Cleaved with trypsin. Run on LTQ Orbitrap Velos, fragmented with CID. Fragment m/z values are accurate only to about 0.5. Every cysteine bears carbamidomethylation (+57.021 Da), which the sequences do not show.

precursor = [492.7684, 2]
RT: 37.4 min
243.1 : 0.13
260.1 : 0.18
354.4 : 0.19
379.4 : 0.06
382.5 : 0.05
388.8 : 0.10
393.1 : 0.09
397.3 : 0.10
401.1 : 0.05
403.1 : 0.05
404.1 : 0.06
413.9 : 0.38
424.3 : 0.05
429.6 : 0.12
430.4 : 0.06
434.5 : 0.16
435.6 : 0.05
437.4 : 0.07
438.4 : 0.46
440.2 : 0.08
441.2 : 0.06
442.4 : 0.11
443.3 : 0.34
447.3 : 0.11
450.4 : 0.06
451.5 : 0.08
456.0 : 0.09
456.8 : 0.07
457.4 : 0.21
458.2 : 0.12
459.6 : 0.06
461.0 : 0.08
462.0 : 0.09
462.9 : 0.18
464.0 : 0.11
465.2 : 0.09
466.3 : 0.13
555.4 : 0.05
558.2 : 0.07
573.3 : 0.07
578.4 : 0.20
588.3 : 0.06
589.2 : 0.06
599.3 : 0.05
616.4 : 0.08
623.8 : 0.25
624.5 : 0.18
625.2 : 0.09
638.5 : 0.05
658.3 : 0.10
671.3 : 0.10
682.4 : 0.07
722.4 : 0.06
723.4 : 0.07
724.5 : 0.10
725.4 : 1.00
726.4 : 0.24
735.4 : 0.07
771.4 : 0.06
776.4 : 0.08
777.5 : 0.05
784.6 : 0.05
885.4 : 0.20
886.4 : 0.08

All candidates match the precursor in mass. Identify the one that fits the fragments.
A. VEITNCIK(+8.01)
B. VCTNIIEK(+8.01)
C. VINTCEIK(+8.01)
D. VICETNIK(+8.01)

B
Matching b and y ions: 2 for A, 7 for B, 5 for C and 3 for D.

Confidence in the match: 0.98
Peak labels:
260.1  b2
397.3  y3
443.3  y7^2+
458.2  b4-NH3
588.3  b5
624.5  y5
725.4  y6
726.4  y6 isotope
885.4  y7
886.4  y7 isotope